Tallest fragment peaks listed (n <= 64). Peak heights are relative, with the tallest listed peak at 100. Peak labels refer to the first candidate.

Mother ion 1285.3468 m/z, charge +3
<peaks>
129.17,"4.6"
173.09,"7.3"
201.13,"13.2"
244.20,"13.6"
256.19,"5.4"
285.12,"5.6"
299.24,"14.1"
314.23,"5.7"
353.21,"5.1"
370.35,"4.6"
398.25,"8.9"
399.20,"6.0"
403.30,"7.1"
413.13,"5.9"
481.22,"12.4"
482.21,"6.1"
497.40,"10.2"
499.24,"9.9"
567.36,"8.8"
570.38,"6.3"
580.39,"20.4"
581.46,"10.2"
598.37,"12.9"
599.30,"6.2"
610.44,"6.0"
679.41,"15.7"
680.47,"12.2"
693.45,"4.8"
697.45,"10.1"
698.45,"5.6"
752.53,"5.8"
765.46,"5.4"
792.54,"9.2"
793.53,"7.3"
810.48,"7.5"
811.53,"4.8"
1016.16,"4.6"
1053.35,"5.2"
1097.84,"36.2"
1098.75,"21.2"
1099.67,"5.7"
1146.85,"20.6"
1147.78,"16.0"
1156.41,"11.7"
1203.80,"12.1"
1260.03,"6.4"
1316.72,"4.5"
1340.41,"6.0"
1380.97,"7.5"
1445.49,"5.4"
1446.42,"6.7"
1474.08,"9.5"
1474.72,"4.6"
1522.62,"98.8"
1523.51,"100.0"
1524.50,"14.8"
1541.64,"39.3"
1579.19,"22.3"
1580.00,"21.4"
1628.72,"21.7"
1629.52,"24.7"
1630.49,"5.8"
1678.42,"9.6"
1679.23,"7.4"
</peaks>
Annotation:
y22++: 1146.85
y23++ +L: 1203.80
y24++ +L: 1260.03
y25++ +L: 1316.72
y28++ +GEE: 1474.08
y29++ +P: 1522.62
y30++ +L: 1579.19
y30+++: 1053.35
y31++ +V: 1628.72
y32++ +V: 1678.42
b2+ +TV: 201.13
b3+ +L: 314.23
b5+ +GQ: 499.24
b6+ +V: 598.37
b7+ +V: 697.45
b8+ +L: 810.48
y7-H2O+: 752.53
b4-H2O+: 353.21
b5-H2O+: 481.22
b6-H2O+: 580.39
b7-H2O+: 679.41
b8-H2O+: 792.54
a2+: 173.09
a6+: 570.38
b6-H2O+ isotope: 581.46
b6+ isotope: 599.30
b7+ isotope: 698.45
b8+ isotope: 811.53
Peptide: TVLGQVVLPGEELLLPEQ(deam)EDAEGPGGAVERPLSLNAR
P(correct): 0.60
Other possibilities: TVLGQVVLPGEELLLPEQEDAEGPGGAVERPLSLN(deam)AR, 0.10
The site of the modification is ambiguous.
Neutral mass: 3853.019 Da

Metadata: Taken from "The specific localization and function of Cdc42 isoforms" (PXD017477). Sample organism: Homo sapiens. Conditions of this sample: strain: HEK; material: cell lysate; extract: GFP-Trap immunoprecipitation, on-bead trypsin/LysC digest; time: 2 days after transfection. Proteolysis was carried out with trypsin. Setup: Orbitrap Fusion, HCD. Fragments were measured at unit resolution, so match them within 0.5 m/z.